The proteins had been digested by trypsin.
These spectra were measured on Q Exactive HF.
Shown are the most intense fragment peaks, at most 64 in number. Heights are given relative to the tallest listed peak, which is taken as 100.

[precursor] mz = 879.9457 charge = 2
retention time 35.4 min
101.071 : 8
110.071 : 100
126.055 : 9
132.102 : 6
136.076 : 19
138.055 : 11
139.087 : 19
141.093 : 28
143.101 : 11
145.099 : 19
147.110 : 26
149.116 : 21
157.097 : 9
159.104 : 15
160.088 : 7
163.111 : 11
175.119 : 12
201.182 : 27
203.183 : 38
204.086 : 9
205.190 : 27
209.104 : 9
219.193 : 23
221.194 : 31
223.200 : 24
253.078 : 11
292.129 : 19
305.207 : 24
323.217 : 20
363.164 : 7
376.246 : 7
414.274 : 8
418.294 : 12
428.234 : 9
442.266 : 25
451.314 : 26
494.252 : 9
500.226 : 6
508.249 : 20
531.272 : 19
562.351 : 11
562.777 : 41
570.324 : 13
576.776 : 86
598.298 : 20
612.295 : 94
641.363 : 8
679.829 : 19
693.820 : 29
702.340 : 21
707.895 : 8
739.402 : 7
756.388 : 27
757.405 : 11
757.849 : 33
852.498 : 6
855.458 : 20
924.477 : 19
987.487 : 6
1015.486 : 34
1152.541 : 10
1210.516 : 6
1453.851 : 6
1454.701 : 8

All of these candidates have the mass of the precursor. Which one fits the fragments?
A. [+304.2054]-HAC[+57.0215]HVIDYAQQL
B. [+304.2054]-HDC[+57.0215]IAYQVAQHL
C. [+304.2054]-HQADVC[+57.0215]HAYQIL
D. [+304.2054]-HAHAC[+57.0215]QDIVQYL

C
Count of matched b and y ions: 2 for A, 2 for B, 13 for C and 2 for D.

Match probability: 0.99
Assigned peaks:
132.10	y1
442.27	b1
570.32	b2
641.36	b3
756.39	b4
855.46	b5
1015.49	b6
508.25	b6^2+
1152.54	b7
576.78	b7^2+
612.30	b8^2+
693.82	b9^2+
757.85	b10^2+
414.27	a1
987.49	a6
209.10	int HA
292.13	int YQ
363.16	int AYQ
101.07	immonium Q
110.07	immonium H
136.08	immonium Y